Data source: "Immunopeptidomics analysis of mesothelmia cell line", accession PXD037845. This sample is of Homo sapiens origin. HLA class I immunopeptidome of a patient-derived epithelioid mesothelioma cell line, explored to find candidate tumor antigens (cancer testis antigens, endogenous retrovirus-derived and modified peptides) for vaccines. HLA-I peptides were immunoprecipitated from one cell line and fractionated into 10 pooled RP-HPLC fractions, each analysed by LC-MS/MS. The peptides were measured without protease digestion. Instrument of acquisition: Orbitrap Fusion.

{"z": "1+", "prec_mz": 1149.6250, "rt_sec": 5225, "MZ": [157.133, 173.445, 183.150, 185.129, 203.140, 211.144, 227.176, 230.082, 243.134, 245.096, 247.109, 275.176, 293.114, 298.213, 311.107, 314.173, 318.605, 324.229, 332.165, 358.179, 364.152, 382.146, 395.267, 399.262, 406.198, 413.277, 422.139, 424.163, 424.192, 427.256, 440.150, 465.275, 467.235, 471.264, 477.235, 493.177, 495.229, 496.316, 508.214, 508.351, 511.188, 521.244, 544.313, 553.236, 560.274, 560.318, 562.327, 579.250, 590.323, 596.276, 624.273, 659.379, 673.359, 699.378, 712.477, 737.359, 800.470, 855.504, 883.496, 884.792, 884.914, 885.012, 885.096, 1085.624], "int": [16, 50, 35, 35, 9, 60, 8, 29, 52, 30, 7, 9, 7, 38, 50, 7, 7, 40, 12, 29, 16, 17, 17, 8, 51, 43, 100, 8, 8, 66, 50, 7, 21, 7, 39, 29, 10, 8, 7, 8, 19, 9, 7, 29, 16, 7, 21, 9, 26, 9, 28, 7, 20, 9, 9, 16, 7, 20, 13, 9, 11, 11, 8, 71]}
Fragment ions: 203.140 (y2 +LA), 413.277 (y4 +PL), 560.318 (y5 +M[Oxidation]), 185.129 (b2 +AI), 298.213 (b3 +I), 427.256 (b4 +E), 590.323 (b5 +Y), 737.359 (b6 +M[Oxidation]), 395.267 (y4-H2O), 496.316 (y5-CH4SO), 659.379 (y6-CH4SO), 673.359 (b6-CH4SO), 883.496 (b8-CH4SO), 157.133 (a2), 399.262 (a4), 562.327 (a5), 1085.624 (prec-CH4SO)
Possible sequences:
1. AIIEYM[Oxidation]PLLA (almost certain)
Elemental formula: C54H88N10O15S
Share of listed intensity explained: 29%
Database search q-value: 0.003
Observed mass: 1148.618 Da
Residues the ladder does not order: A1-I2, P7-L8, L9-A10